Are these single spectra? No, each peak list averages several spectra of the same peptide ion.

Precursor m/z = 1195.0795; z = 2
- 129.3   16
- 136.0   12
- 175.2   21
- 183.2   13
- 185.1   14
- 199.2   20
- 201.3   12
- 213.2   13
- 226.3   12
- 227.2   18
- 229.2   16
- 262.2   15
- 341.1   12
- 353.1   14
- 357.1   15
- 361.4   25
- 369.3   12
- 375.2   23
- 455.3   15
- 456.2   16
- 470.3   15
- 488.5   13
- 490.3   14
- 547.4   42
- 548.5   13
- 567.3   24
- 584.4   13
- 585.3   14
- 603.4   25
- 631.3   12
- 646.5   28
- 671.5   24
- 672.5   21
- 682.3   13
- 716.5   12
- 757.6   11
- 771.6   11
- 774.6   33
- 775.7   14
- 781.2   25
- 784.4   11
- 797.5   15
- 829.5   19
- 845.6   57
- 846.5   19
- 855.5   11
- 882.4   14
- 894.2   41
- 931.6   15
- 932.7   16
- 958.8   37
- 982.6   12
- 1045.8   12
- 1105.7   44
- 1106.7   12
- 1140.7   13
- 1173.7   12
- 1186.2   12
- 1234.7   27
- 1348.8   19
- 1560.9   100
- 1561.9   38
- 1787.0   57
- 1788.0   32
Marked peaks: 175.2 is y1 +R, 262.2 is y2 +S, 361.4 is y3 +V, 547.4 is y5 +SV, 646.5 is y6 +V, 774.6 is y7 +Q, 845.6 is y8 +A, 958.8 is y9 +L, 1105.7 is y10 +F, 1234.7 is y11 +E, 1348.8 is y12 +N, 1560.9 is y14 +PD, 781.2 is y14^2, 1787.0 is y16 +PE, 894.2 is y16^2, 229.2 is b2 +LD, 603.4 is b6, 829.5 is b8 +PE, 757.6 is y7-NH3, 470.3 is b5-H2O, 585.3 is b6-H2O, 682.3 is b7-H2O, 201.3 is a2, 1186.2 is p-H2O^2, 548.5 is y5 13C, 775.7 is y7 13C, 846.5 is y8 13C, 1106.7 is y10 13C, 1561.9 is y14 13C, 1788.0 is y16 13C
Putative peptide: LDTSADPEPDNEFLAQVSVVSR [0.99]
Modified residues: none
Theoretical neutral mass: 2388.1445 Da
Bonds covered: 14 of 21
Order taken from the database: L1-D2, T3-D6, P7-E8, P9-D10, S18-V19

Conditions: Source species: Zea mays. Fragmentation technique: HCD. MS2 resolution: low (0.5 m/z tolerance).